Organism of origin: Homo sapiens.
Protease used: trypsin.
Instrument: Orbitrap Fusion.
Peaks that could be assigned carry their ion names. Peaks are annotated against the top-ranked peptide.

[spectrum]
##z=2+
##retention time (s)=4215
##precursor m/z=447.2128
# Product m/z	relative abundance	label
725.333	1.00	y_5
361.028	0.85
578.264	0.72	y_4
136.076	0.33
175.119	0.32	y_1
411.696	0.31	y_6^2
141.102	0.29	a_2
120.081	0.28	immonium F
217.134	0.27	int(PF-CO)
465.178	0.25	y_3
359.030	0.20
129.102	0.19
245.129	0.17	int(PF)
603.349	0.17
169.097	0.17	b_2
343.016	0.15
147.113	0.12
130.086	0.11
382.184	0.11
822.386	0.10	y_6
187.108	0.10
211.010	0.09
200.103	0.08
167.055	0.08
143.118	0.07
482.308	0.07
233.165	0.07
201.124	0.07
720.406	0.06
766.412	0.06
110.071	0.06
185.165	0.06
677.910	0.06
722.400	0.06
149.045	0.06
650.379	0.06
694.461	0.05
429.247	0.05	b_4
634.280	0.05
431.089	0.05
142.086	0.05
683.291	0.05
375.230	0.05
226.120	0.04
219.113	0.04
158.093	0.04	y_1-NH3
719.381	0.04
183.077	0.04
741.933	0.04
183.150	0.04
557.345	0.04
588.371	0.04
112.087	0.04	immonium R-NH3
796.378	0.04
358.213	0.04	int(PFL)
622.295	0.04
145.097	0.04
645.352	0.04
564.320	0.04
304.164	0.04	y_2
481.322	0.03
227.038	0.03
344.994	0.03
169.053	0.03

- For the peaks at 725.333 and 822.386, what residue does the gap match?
  The step is 97.053; proline (P) has residue mass 97.053 and matches it.

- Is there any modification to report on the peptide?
  Modified: yes (carboxymethylation on C5).

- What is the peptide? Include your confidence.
  1) APFLC(+58.01)ER (prob. 0.99)

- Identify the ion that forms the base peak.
  Peak at m/z 725.333, assigned y_5: the last 5 residues (FLCER), charge 1+.

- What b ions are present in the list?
  b2 and b4.

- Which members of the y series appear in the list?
  y1, y2, y3, y4, y5 and y6.

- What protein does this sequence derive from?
  Thioredoxin domain-containing protein 9 (TXNDC9, O14530), residues 131 to 137.